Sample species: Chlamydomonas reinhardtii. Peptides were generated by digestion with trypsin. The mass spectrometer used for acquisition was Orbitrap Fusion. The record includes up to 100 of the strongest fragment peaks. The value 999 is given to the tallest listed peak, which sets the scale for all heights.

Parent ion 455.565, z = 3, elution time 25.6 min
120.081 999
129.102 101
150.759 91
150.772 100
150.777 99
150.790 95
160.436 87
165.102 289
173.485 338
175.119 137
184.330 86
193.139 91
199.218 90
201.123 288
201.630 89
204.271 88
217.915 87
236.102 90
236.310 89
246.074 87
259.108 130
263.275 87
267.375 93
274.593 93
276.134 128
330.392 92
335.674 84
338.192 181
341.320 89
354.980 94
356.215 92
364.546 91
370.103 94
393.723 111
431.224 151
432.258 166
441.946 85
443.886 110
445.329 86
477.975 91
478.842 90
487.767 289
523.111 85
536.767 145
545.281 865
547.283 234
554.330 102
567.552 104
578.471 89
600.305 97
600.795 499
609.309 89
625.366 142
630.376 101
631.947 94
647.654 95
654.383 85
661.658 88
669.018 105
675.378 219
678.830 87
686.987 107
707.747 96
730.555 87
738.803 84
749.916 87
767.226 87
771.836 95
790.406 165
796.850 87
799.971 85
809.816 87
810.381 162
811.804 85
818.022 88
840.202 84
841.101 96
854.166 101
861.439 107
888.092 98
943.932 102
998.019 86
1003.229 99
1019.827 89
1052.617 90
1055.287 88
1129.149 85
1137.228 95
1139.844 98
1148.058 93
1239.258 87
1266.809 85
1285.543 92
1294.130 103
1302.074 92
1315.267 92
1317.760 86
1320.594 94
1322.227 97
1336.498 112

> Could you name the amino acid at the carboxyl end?
Arginine, written R.

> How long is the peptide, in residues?
Number of residues: 11.

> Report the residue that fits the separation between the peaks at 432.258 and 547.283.
The residue mass of aspartate (D) is 115.027, which matches the gap of 115.025.

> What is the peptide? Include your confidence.
FQDLADKDKER (very high)

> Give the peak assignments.
175.119 is y1, 432.258 is y3, 547.283 is y4, 675.378 is y5, 338.192 is y5^2, 790.406 is y6, 861.439 is y7, 431.224 is y7^2, 487.767 is y8^2, 545.281 is y9^2, 609.309 is y10^2, 276.134 is b2, 536.767 is y9-17^2, 600.305 is y10-18^2, 600.795 is y10-17^2, 259.108 is b2-17, 120.081 is Imm-F

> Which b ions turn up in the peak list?
b2.

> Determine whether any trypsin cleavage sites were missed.
The missed-cleavage count is 2, with no cut after K7 and K9.